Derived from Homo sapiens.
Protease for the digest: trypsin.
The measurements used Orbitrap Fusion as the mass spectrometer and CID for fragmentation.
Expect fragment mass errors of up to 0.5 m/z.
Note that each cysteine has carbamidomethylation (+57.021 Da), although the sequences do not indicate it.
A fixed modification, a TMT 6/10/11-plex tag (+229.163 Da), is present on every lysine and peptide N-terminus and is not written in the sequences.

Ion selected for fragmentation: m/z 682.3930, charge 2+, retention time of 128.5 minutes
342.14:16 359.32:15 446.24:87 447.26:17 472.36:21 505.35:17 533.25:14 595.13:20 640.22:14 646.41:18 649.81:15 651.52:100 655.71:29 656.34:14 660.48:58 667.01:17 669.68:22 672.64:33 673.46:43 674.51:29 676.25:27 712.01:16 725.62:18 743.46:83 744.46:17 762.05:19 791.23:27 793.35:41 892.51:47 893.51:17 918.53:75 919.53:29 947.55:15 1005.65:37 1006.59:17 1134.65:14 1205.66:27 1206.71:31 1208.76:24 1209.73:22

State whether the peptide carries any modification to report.
No, none to report.

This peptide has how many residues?
10 residues long.

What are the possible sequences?
TDSLFVLPSR [0.99]

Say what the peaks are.
y(3) = 359.32, y(4) = 472.36, y(8) = 918.53, b(2) = 446.24, b(3) = 533.25, b(4) = 646.41, b(5) = 793.35, b(6) = 892.51, b(7) = 1005.65, y(3)-NH3 = 342.14, a(3) = 505.35, p-H2O 2+ = 673.46, b(2) M+1 = 447.26, b(6) M+1 = 893.51, y(8) M+1 = 919.53, b(7) M+1 = 1006.59

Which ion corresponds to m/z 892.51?
The ion observed at m/z 892.51 is b(6). It represents the first 6 residues (TDSLFV), charge 1+.

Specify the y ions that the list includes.
y3, y4 and y8.